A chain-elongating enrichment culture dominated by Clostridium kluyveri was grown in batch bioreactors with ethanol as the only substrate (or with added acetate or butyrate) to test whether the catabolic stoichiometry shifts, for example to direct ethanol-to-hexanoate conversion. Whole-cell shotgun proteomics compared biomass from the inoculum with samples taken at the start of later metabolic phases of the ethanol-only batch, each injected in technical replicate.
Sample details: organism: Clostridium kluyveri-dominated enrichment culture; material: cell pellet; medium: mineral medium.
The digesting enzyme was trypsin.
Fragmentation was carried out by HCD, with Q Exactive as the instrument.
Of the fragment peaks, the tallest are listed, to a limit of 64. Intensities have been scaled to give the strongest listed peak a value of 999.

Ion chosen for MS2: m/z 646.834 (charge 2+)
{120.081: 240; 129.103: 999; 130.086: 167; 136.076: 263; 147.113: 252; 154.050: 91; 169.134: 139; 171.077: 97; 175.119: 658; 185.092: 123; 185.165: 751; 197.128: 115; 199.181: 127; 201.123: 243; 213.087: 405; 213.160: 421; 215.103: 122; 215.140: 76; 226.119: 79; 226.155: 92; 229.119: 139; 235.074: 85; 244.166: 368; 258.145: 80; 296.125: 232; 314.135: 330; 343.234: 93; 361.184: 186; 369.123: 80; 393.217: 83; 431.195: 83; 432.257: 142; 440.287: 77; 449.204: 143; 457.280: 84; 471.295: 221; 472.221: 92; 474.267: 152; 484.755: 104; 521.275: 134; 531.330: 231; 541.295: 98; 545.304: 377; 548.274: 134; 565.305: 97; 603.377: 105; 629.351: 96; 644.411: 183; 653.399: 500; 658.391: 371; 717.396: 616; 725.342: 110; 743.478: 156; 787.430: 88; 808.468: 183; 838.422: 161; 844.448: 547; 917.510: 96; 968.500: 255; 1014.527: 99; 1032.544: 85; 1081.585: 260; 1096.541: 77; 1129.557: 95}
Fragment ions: y_1 +K at 147.11, y_3 +M[Oxidation]V at 393.22, y_5 +GA at 521.28, y_7 +PV at 717.40, y_10 +DTY at 1096.54, b_2 +VP at 197.13, y_1-H2O at 129.10, y_1-NH3 at 130.09, y_5-CH4SO at 457.28, y_7-CH4SO at 653.40, y_9-CH4SO at 917.51, a_2 at 169.13, imm. Y at 136.08
Sequence: VPDTYPVGAM[Oxidation]VK
How sure: 0.90
Modified residues: oxidation on M10
Calculated monoisotopic mass: 1291.6482 Da
Share of listed intensity explained: 26%
Bonds covered: 5 of 11
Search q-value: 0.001